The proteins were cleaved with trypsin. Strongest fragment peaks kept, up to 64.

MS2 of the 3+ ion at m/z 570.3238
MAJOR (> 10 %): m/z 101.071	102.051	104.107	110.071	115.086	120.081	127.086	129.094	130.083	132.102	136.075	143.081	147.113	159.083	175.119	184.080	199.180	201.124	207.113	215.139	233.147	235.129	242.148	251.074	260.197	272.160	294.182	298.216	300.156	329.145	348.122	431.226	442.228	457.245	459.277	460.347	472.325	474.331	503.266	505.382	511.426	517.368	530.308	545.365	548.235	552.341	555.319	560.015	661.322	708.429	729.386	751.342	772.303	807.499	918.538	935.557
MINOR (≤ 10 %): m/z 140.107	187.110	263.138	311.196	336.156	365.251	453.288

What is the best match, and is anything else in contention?
VTAM[Oxidation]ELLQVYATILK
ID confidence: 99%

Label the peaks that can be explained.
101.07 [imm(Q)], 136.08 [imm(Y)], 147.11 [y(1)+], 201.12 [b(2)+], 260.20 [y(2)+], 272.16 [b(3)+], 336.16 [int YAT], 348.12 [int AM[Oxidation]E], 459.28 [y(8)-H2O++], 474.33 [y(4)+], 545.37 [y(5)+], 548.24 [b(5)+], 661.32 [b(6)+], 708.43 [y(6)+], 807.50 [y(7)+], 918.54 [y(8)-NH3+], 935.56 [y(8)+]